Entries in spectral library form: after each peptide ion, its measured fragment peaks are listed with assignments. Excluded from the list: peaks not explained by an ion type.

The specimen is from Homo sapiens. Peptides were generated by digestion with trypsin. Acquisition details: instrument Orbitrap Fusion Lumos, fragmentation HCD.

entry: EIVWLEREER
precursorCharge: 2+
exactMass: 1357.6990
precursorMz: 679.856
mzs: [158.092,159.091,175.119,215.139,225.123,243.134,286.153,304.161,342.203,399.238,415.194,416.223,433.205,500.744,509.258,528.282,558.794,572.274,589.305,615.336,641.372,670.854,701.321,814.404,831.437,926.510,1000.482,1017.505,1027.558,1055.548,1099.552,1156.598,1184.604]
intensities: [0.059,0.286,0.590,1.000,0.115,0.443,0.125,0.536,0.133,0.068,0.063,0.048,0.091,0.060,0.108,0.087,0.212,0.069,0.083,0.139,0.052,0.408,0.209,0.436,0.085,0.118,0.645,0.109,0.256,0.180,0.334,0.226,0.169]
label: ["y1-NH3","imm W","y1","a2","b2-H2O","b2","y2-H2O","y2","b3","internal IVW","y3-H2O","y6^2+","y3","y7-NH3^2+","y7^2+","b4","y8^2+","y4-NH3","y4","y9^2+","b5","prec-H2O^2+","y5-NH3","y6-NH3","y6","b7","y7-NH3","y7","a8","b8","y8-NH3","a9","b9"]
Confidence: very high

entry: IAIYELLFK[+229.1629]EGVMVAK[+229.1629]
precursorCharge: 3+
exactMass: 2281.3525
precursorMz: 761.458
mzs: [120.081,136.076,157.133,185.128,230.170,249.160,265.119,277.155,293.113,298.213,348.192,376.276,406.198,447.313,477.234,487.304,505.334,519.281,544.329,546.381,562.326,590.317,618.417,634.374,643.394,660.409,677.421,691.396,703.400,731.503,733.942,747.460,776.488,790.480,833.509,847.025,847.526,903.037,903.545,911.547,962.552,993.077,993.579]
intensities: [0.075,0.215,0.249,0.420,0.609,0.151,0.076,0.103,0.276,0.223,0.097,0.453,0.388,0.756,0.311,0.090,0.145,0.106,0.067,0.474,0.087,0.270,0.117,0.132,0.078,0.324,1.000,0.153,0.158,0.074,0.770,0.111,0.153,0.538,0.426,0.301,0.380,0.065,0.107,0.252,0.294,0.288,0.494]
label: ["imm F","imm Y","a2","b2","whole tag","internal IY-CO","internal YE-CO","internal IY","internal YE","b3","internal AIY","y1","internal IYE","y2","internal AIYE","internal K[+229.1629]E","internal FK[+229.1629]","internal IYEL","internal K[+229.1629]EG","y3","a5","b5","internal LFK[+229.1629]","internal FK[+229.1629]E","internal K[+229.1629]EGV","y8^2+","y4","internal FK[+229.1629]EG","b6","internal LLFK[+229.1629]","y9^2+","internal LFK[+229.1629]E","y5","y10^2+","y6","y11^2+","y11^2+ isotope","y12-NH3^2+","y12-NH3^2+ isotope","y12^2+","y7","y13^2+","y13^2+ isotope"]
Confidence: very high

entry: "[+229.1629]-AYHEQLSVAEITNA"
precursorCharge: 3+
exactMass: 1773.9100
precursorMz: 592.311
mzs: [187.071,230.170,365.691,429.720,486.262,520.772,529.777,570.306,579.313,601.331,614.830,679.351,730.373]
intensities: [0.074,0.423,0.130,0.766,0.443,1.000,0.592,0.553,0.168,0.113,0.377,0.220,0.154]
label: ["y2-NH3","whole tag","b4^2+","b5^2+","b6^2+","b7-H2O^2+","b7^2+","b8-H2O^2+","b8^2+","b3","b9^2+","b10^2+","b4"]
Confidence: very high

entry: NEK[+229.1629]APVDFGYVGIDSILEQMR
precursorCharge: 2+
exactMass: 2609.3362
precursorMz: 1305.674
mzs: [175.118,230.170,434.219,573.354,601.351,644.394,672.389,868.510,876.461,983.537,1161.594,1184.129,1248.656,1296.680,1297.162,1627.810]
intensities: [0.240,0.536,0.178,0.132,0.701,0.335,0.750,0.167,1.000,0.577,0.290,0.291,0.136,0.125,0.432,0.417]
label: ["y1","whole tag","y3","a3","b3","a4","b4","b6","y7","b7","y10","y19^2+","y20^2+","prec-H2O^2+","prec-NH3^2+","y14"]
Confidence: very high